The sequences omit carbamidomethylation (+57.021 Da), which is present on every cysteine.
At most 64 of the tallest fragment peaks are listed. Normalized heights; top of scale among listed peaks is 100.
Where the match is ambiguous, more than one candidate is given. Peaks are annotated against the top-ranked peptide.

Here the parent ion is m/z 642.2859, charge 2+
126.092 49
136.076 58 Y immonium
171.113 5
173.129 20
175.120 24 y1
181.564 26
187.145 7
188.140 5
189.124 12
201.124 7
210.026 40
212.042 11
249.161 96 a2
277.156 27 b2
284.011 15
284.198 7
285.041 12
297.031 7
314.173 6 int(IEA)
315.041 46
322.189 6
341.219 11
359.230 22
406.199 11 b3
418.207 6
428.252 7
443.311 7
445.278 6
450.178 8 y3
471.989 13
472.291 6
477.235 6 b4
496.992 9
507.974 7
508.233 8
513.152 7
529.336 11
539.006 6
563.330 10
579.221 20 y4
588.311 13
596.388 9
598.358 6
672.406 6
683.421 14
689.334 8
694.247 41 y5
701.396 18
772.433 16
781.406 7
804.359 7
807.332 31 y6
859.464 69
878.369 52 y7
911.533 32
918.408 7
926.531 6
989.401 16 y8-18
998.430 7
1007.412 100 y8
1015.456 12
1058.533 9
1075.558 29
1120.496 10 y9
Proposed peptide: YIEALDECDR, 0.99
Modifications: only the fixed ones
Formula: C53H82N14O21S
Precursor error: +5.7 ppm
Backbone bonds with an ion: 8 of 9
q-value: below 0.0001
Protein: Mitochondrial inner membrane i-AAA protease supercomplex subunit MGR3 (MGR3, Q04472)
Taxon: Saccharomyces cerevisiae

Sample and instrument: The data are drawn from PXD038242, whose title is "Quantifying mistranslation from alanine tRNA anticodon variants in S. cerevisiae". Species sampled: Saccharomyces cerevisiae. Sample details: material: cells; medium: medium lacking leucine and uracil. For digestion, trypsin was used. Mass spectrometer: Orbitrap Eclipse. Fragmentation method: HCD.